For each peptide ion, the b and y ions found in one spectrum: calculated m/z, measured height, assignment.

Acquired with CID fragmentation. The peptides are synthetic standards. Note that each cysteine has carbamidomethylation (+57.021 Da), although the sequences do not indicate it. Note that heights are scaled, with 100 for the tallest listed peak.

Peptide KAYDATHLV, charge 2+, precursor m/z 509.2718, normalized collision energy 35
(200.139, 2.24) b2
(231.170, 9.20) y2
(235.142, 0.16) y4^2+
(275.137, 0.08) b5^2+
(328.174, 0.59) y6^2+
(363.203, 2.25) b3
(368.229, 5.43) y3
(394.190, 74.17) b7^2+
(409.706, 0.95) y7^2+
(445.224, 0.51) y8^2+
(450.732, 100.00) b8^2+
(469.277, 5.27) y4
(478.230, 19.23) b4
(540.314, 10.87) y5
(549.267, 2.52) b5
(650.314, 8.03) b6
(655.341, 6.45) y6
(787.373, 48.71) b7
(818.404, 17.20) y7
(889.441, 26.66) y8
(900.457, 1.62) b8

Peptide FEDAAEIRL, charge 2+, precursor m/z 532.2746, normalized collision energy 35
(277.118, 50.20) b2
(288.203, 18.69) y2
(301.187, 0.73) y5^2+
(392.145, 24.82) b3
(394.219, 0.77) y7^2+
(401.287, 49.88) y3
(463.182, 18.80) b4
(466.727, 86.18) b8^2+
(601.367, 43.04) y5
(663.262, 11.57) b6
(672.404, 18.92) y6
(776.346, 9.90) b7
(787.431, 100.00) y7
(916.473, 3.37) y8
(932.447, 5.29) b8

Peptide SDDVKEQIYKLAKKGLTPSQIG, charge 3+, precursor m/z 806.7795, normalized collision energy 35
(273.132, 0.29) b5^2+
(317.182, 1.53) y3
(318.093, 13.99) b3
(401.682, 1.67) b7^2+
(404.214, 0.90) y4
(417.162, 6.62) b4
(458.225, 1.52) b8^2+
(501.267, 18.24) y5
(545.257, 4.07) b5
(550.327, 3.66) y11^2+
(602.314, 13.01) y6
(606.869, 4.39) y12^2+
(660.346, 10.69) b11^2+
(670.917, 11.43) y13^2+
(674.299, 11.74) b6
(695.864, 16.31) b12^2+
(715.398, 7.94) y7
(752.448, 8.63) y14^2+
(759.912, 22.73) b13^2+
(772.420, 36.64) y8
(808.990, 1.88) y15^2+
(823.959, 3.81) b14^2+
(852.470, 4.20) b15^2+
(873.020, 12.84) y16^2+
(900.515, 26.64) y9
(909.012, 46.00) b16^2+
(915.442, 10.81) b8
(937.541, 32.24) y17^2+
(959.536, 100.00) b17^2+
(1001.588, 36.26) y18^2+
(1008.062, 6.05) b18^2+
(1028.610, 7.52) y10
(1051.578, 29.33) b19^2+
(1078.505, 12.93) b9
(1099.647, 14.76) y11
(1108.636, 7.35) y20^2+
(1115.608, 29.82) b20^2+
(1206.600, 5.34) b10
(1212.731, 5.74) y12
(1319.684, 2.08) b11
(1340.826, 0.35) y13
(1390.721, 3.30) b12
(1503.889, 0.19) y14
(1518.816, 0.78) b13
(1817.017, 0.15) b16

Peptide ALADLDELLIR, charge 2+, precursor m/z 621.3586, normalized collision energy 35
(175.119, 3.03) y1
(185.128, 14.31) b2
(256.166, 11.98) b3
(288.203, 56.88) y2
(322.211, 0.07) y5^2+
(371.193, 25.27) b4
(401.287, 57.96) y3
(436.266, 1.60) y7^2+
(484.277, 44.31) b5
(493.779, 0.61) y8^2+
(514.371, 30.15) y4
(529.298, 34.72) y9^2+
(585.840, 5.50) y10^2+
(599.304, 20.00) b6
(643.414, 26.56) y5
(728.346, 17.07) b7
(758.441, 100.00) y6
(841.430, 32.13) b8
(871.525, 37.38) y7
(954.514, 45.31) b9
(986.552, 52.88) y8
(1057.589, 99.56) y9
(1067.598, 29.35) b10
(1170.673, 0.27) y10

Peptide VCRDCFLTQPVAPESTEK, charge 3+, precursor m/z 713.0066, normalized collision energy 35
(208.607, 0.10) b3^2+
(260.106, 0.34) b2
(266.121, 0.09) b4^2+
(276.155, 0.52) y2
(297.142, 0.08) y5^2+
(345.669, 1.60) y6^2+
(377.203, 0.66) y3
(381.187, 0.95) y7^2+
(416.207, 0.94) b3
(419.670, 0.82) b6^2+
(430.722, 0.80) y8^2+
(464.235, 1.79) y4
(476.212, 5.70) b7^2+
(479.248, 39.09) y9^2+
(526.736, 5.93) b8^2+
(531.234, 1.19) b4
(543.277, 5.47) y10^2+
(590.766, 62.35) b9^2+
(593.801, 3.86) y11^2+
(639.292, 5.49) b10^2+
(650.343, 2.01) y12^2+
(690.330, 30.25) y6
(691.265, 10.63) b5
(761.368, 20.34) y7
(772.871, 0.31) b13^2+
(803.893, 0.61) y14^2+
(837.392, 0.73) b14^2+
(838.333, 3.56) b6
(860.436, 6.98) y8
(861.406, 3.68) y15^2+
(880.908, 0.99) b15^2+
(931.432, 1.06) b16^2+
(939.457, 1.71) y16^2+
(951.418, 14.28) b7
(957.489, 100.00) y9
(995.953, 1.24) b17^2+
(1052.465, 9.13) b8
(1085.547, 4.41) y10
(1180.524, 19.68) b9
(1186.595, 2.65) y11
(1299.679, 0.17) y12
(1376.645, 0.19) b11
(1447.682, 0.28) b12

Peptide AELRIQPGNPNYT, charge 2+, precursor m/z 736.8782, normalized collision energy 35
(283.129, 1.14) y2
(314.171, 0.44) b3
(356.211, 0.11) b6^2+
(397.172, 0.19) y3
(433.248, 0.18) b8^2+
(470.272, 2.81) b4
(490.270, 0.43) b9^2+
(494.225, 32.57) y4
(538.796, 1.28) b10^2+
(580.296, 0.12) y10^2+
(583.356, 7.12) b5
(595.817, 6.29) b11^2+
(608.267, 3.83) y5
(636.838, 2.43) y11^2+
(665.289, 1.37) y6
(677.349, 100.00) b12^2+
(701.360, 1.04) y12^2+
(711.415, 83.69) b6
(762.342, 72.90) y7
(808.468, 1.69) b7
(865.489, 3.71) b8
(890.400, 4.97) y8
(979.532, 55.32) b9
(1003.484, 2.18) y9
(1076.585, 0.60) b10
(1159.585, 1.36) y10
(1190.628, 4.07) b11
(1272.670, 0.35) y11
(1353.691, 0.14) b12

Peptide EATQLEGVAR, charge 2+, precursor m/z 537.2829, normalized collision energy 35
(175.119, 10.06) y1
(201.087, 3.56) b2
(246.156, 60.74) y2
(266.148, 2.23) y5^2+
(302.135, 2.47) b3
(322.690, 0.19) y6^2+
(345.224, 9.77) y3
(386.719, 9.05) y7^2+
(402.246, 100.00) y4
(430.193, 5.00) b4
(437.243, 39.18) y8^2+
(531.289, 67.97) y5
(543.277, 2.48) b5
(644.373, 60.64) y6
(672.320, 10.61) b6
(729.341, 2.28) b7
(772.431, 11.68) y7
(828.410, 8.42) b8
(873.479, 10.45) y8
(899.447, 3.86) b9
(944.516, 0.17) y9

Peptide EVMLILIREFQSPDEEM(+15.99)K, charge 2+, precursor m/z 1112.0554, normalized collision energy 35
(360.159, 4.59) b3
(423.191, 7.42) y3
(473.243, 6.09) b4
(549.323, 1.45) b9^2+
(552.233, 27.37) y4
(586.327, 7.45) b5
(622.857, 4.34) b10^2+
(628.261, 5.41) y10^2+
(667.260, 3.54) y5
(699.411, 11.99) b6
(706.312, 8.36) y11^2+
(730.403, 7.10) b12^2+
(764.313, 45.12) y6
(778.929, 4.91) b13^2+
(812.495, 8.34) b7
(819.396, 5.94) y13^2+
(836.442, 9.35) b14^2+
(851.345, 39.31) y7
(932.480, 8.90) y15^2+
(965.485, 15.39) b16^2+
(968.596, 38.65) b8
(979.404, 12.43) y8
(998.000, 11.53) y16^2+
(1039.003, 15.80) b17^2+
(1047.534, 60.64) y17^2+
(1097.639, 29.42) b9
(1126.472, 5.25) y9
(1244.707, 33.01) b10
(1255.515, 19.79) y10
(1372.766, 100.00) b11
(1411.616, 23.54) y11
(1459.798, 75.93) b12
(1524.700, 11.22) y12
(1556.850, 4.30) b13
(1637.784, 15.61) y13
(1671.877, 53.52) b14
(1750.868, 4.55) y14
(1800.920, 20.76) b15
(1863.952, 1.61) y15
(1929.963, 23.14) b16

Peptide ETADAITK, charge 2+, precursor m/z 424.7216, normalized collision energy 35
(147.113, 28.37) y1
(231.098, 5.80) b2
(248.160, 100.00) y2
(274.158, 4.18) y5^2+
(302.135, 2.26) b3
(309.676, 16.02) y6^2+
(360.200, 10.50) y7^2+
(361.245, 52.49) y3
(417.162, 7.28) b4
(432.282, 41.36) y4
(547.309, 32.28) y5
(601.283, 3.91) b6
(618.346, 38.92) y6
(702.330, 23.63) b7
(719.393, 6.45) y7

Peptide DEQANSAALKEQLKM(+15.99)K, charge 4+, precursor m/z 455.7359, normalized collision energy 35
(141.419, 0.67) y3^3+
(147.113, 3.46) y1
(179.114, 0.49) y4^3+
(245.077, 44.65) b2
(268.167, 1.00) y4^2+
(294.148, 1.83) y2
(332.197, 2.42) y5^2+
(345.207, 2.64) y8^3+
(368.886, 6.43) y9^3+
(373.135, 12.84) b3
(392.565, 6.27) y10^3+
(396.718, 6.36) y6^2+
(421.576, 12.48) y11^3+
(444.173, 28.93) b4
(459.590, 7.61) y12^3+
(509.598, 2.80) b14^3+
(514.754, 14.94) b10^2+
(517.307, 12.01) y8^2+
(525.956, 100.00) y14^3+
(535.327, 2.94) y4
(552.826, 39.23) y9^2+
(558.610, 10.14) b15^3+
(568.970, 12.66) y15^3+
(579.275, 3.25) b11^2+
(588.344, 22.36) y10^2+
(631.860, 15.78) y11^2+
(643.305, 0.68) b12^2+
(645.247, 3.59) b6
(663.386, 1.02) y5
(688.882, 9.50) y12^2+
(716.285, 1.44) b7
(724.401, 4.50) y13^2+
(787.322, 0.29) b8
(788.430, 0.42) y14^2+
(792.428, 0.37) y6
(837.412, 0.19) b15^2+
(900.406, 0.03) b9
(920.523, 0.18) y7
(1285.602, 0.07) b12
(1398.686, 0.03) b13

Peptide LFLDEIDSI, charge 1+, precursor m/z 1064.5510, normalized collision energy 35
(334.161, 0.15) y3
(374.244, 4.32) b3
(447.245, 1.30) y4
(489.271, 18.05) b4
(576.288, 12.59) y5
(618.313, 64.99) b5
(691.314, 12.24) y6
(731.397, 82.71) b6
(804.399, 18.98) y7
(846.424, 100.00) b7
(933.456, 99.17) b8
(951.467, 9.48) y8

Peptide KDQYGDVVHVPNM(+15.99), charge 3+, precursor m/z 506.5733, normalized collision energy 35
(166.053, 6.57) y1
(244.129, 0.73) b2
(268.129, 0.10) b4^2+
(280.096, 1.64) y2
(307.142, 0.20) y5^2+
(354.153, 2.47) b6^2+
(356.676, 0.63) y6^2+
(372.188, 1.00) b3
(377.149, 6.08) y3
(403.688, 8.46) b7^2+
(406.210, 2.50) y7^2+
(453.222, 5.34) b8^2+
(463.724, 0.83) y8^2+
(476.217, 1.84) y4
(492.234, 1.72) y9^2+
(521.751, 9.54) b9^2+
(535.251, 1.42) b4
(571.285, 31.47) b10^2+
(592.273, 2.02) b5
(613.276, 2.84) y5
(619.812, 6.30) b11^2+
(637.795, 0.40) y11^2+
(676.833, 100.00) b12^2+
(695.309, 13.37) y12^2+
(707.299, 14.00) b6
(712.345, 3.86) y6
(806.368, 4.98) b7
(811.413, 0.40) y7
(905.436, 1.05) b8
(926.440, 0.12) y8
(983.461, 0.02) y9
(1042.495, 0.12) b9
(1141.564, 0.53) b10
(1146.525, 0.04) y10

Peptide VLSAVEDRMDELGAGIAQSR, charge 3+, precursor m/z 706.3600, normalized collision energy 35
(213.160, 1.30) b2
(231.127, 0.32) y4^2+
(262.151, 8.66) y2
(300.192, 1.79) b3
(316.180, 0.84) y6^2+
(351.698, 4.42) y7^2+
(371.229, 1.84) b4
(380.209, 7.20) y8^2+
(390.210, 43.85) y3
(461.247, 100.00) y4
(470.297, 2.26) b5
(501.258, 2.53) b9^2+
(501.272, 2.53) y10^2+
(558.771, 4.18) b10^2+
(558.786, 4.18) y11^2+
(574.331, 30.54) y5
(599.340, 3.34) b6
(623.293, 12.19) b11^2+
(624.306, 15.36) y12^2+
(631.352, 91.75) y6
(679.835, 24.39) b12^2+
(702.357, 6.17) y13^2+
(702.389, 6.17) y7
(714.367, 2.25) b7
(743.864, 68.99) b14^2+
(759.411, 52.98) y8
(772.375, 87.26) b15^2+
(824.391, 10.81) y15^2+
(828.917, 88.28) b16^2+
(864.435, 66.26) b17^2+
(870.468, 2.43) b8
(872.495, 5.83) y9
(873.926, 5.24) y16^2+
(909.444, 5.42) y17^2+
(928.465, 24.66) b18^2+
(952.960, 44.24) y18^2+
(971.981, 9.55) b19^2+
(1001.508, 3.63) b9
(1001.537, 3.63) y10
(1116.535, 3.61) b10
(1116.564, 3.61) y11
(1245.578, 10.15) b11
(1247.605, 3.24) y12
(1358.662, 5.77) b12
(1415.683, 1.55) b13
(1486.721, 0.80) b14
(1543.742, 1.91) b15
(1727.863, 0.08) b17

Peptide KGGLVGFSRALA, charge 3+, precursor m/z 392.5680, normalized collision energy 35
(186.124, 0.32) b2
(203.139, 2.67) y2
(228.152, 3.10) b5^2+
(243.145, 0.76) b3
(256.663, 4.50) b6^2+
(259.158, 4.68) y5^2+
(274.176, 1.88) y3
(330.197, 13.10) b7^2+
(332.692, 16.59) y6^2+
(356.229, 9.77) b4
(361.203, 22.08) y7^2+
(373.713, 8.15) b8^2+
(410.737, 0.87) y8^2+
(430.277, 4.85) y4
(451.764, 8.35) b9^2+
(455.298, 20.84) b5
(467.279, 0.75) y9^2+
(487.283, 39.79) b10^2+
(512.319, 21.52) b6
(517.309, 29.98) y5
(524.301, 1.78) y11^2+
(543.825, 100.00) b11^2+
(659.388, 3.42) b7
(664.378, 3.39) y6
(721.399, 3.35) y7